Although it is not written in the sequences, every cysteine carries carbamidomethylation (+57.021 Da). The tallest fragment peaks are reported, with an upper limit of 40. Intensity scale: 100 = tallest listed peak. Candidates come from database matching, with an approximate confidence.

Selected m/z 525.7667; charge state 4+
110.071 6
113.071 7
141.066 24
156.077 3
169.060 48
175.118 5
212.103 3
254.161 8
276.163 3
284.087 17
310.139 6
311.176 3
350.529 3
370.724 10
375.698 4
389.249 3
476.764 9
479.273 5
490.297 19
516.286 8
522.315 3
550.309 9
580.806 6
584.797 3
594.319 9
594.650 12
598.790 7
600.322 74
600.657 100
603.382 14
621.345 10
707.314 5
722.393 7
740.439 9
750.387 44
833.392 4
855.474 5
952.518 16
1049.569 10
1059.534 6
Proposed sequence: [+42.0106]-SGDPRPQAAEPPDHLTITR, 99%
Chemical formula: C89H142N28O31; Monoisotopic mass: 2099.0396 Da; Precursor mass error: -0.9 ppm; Cleavages seen: 10 of 18; Order not shown by the fragments: S1-D3, P4-E10
Annotation: Imm-H = 110.071, b2-18 = 169.060, y1 = 175.118, internal PR = 254.161, y2 = 276.163, b3-18 = 284.087, internal PPD = 310.139, y9^3+ = 350.529, y6^2+ = 370.724, y3 = 389.249, y8^2+ = 476.764, internal PRPQ = 479.273, y4 = 490.297, y9-18^2+ = 516.286, internal PRPQA = 550.309, y10-18^2+ = 580.806, y16^3+ = 600.322, y16^3+ M+1 = 600.657, y5 = 603.382, internal PRPQAA = 621.345, y6 = 740.439, b8-18 = 833.392, y7 = 855.474, y8 = 952.518, y9 = 1049.569

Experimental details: The origin of the sample is Homo sapiens. Enzyme used for proteolysis: trypsin. Spectra were acquired by HCD fragmentation.